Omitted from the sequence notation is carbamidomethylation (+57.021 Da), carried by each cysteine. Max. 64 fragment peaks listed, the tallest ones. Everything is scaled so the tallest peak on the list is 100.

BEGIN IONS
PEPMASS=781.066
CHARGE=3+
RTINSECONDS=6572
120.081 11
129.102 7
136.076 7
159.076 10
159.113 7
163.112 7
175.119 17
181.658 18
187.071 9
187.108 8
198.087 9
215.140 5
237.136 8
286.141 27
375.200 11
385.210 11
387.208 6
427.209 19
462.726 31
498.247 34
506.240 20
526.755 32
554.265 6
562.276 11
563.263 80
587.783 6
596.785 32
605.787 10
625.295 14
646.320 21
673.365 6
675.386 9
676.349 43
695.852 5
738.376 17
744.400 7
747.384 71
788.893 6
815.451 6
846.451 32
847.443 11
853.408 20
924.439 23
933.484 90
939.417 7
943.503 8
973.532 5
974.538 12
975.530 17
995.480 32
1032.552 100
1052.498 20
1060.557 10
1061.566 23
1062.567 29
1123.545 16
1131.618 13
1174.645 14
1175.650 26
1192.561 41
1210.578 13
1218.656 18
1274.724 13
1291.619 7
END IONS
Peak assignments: 1032.552 is y10, 933.484 is y9, 563.263 is y5, 747.384 is y7, 676.349 is y6, 1192.561 is b13-H2O, 498.247 is b10²⁺, 846.451 is y8, 596.785 is b13-H2O²⁺, 526.755 is b11²⁺, 995.480 is b10, 462.726 is b9²⁺, 924.439 is b9, 646.320 is b14-H2O²⁺, 506.240 is y4, 853.408 is b8, 1052.498 is b11, 427.209 is b8²⁺, 1218.656 is y12, 175.119 is y1, 738.376 is b7, 1123.545 is b12, 625.295 is b6, 1210.578 is b13, 1131.618 is y11, 375.200 is y3, 562.276 is b12²⁺, 159.076 is int AS, 605.787 is b13²⁺, 187.071 is int DA, 237.136 is b2, 187.108 is int SV, 159.113 is int SV-CO, 1291.619 is b14-H2O, 554.265 is b5, 788.893 is b17-H2O²⁺, 695.852 is b15-H2O²⁺
Putative peptide: VHSETAIDAAGASVVSVALGMAER 99%
Mods: none; Formula: C98H165N29O35S; Share of listed intensity explained: 75%; Bond coverage: 19 of 23; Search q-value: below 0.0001; Protein match: Glutamyl-tRNA reductase (hemA, P9WMP7); Protein's organism: Mycobacterium tuberculosis; Order taken from the database: V1-H2, S3-T5, A22-E23

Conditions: Derived from Mycobacterium tuberculosis H37Rv. Peptides were produced with trypsin as the protease. Note that the instrument was Orbitrap Eclipse.